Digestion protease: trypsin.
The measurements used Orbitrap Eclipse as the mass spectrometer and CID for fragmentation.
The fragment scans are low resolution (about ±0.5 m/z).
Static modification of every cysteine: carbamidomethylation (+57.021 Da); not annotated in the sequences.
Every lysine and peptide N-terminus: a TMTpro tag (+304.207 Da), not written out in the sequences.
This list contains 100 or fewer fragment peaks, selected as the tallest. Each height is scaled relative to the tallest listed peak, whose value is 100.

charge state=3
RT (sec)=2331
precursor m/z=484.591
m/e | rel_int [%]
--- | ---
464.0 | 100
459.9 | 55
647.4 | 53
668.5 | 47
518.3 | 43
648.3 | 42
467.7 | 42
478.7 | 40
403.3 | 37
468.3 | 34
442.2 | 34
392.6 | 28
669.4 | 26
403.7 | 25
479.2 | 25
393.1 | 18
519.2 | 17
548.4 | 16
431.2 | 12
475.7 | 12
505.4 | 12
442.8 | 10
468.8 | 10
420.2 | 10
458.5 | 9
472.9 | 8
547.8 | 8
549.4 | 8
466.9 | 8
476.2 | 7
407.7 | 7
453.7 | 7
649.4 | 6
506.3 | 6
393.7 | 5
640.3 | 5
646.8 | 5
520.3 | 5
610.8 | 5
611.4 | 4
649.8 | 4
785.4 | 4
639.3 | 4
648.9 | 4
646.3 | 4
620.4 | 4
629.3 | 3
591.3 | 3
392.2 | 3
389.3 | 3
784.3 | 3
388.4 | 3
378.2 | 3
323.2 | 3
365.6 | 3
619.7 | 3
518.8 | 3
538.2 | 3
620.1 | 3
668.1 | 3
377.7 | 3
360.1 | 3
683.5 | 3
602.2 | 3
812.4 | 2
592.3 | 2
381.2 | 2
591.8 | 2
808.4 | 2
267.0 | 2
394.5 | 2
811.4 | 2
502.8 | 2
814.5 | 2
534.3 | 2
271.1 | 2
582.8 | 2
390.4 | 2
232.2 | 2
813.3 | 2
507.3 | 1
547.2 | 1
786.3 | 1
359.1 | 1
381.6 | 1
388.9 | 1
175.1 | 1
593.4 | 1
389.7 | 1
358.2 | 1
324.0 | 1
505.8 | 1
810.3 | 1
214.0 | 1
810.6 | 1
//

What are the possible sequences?
SLYHEGTQGR [near certain, 99%]

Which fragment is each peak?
{"392.6": "y7++", "403.3": "b4++", "467.7": "b5++", "478.7": "p-H2O+++", "505.4": "b2", "518.3": "y5", "647.4": "y6", "668.5": "b3", "669.4": "b3 13C"}

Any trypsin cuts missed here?
No site was missed.

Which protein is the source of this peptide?
Bacterial transcriptional activator domain-containing protein (KY5_4695, A0A291QE28), residues 869 to 878.

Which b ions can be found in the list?
b2, b3, b4 and b5.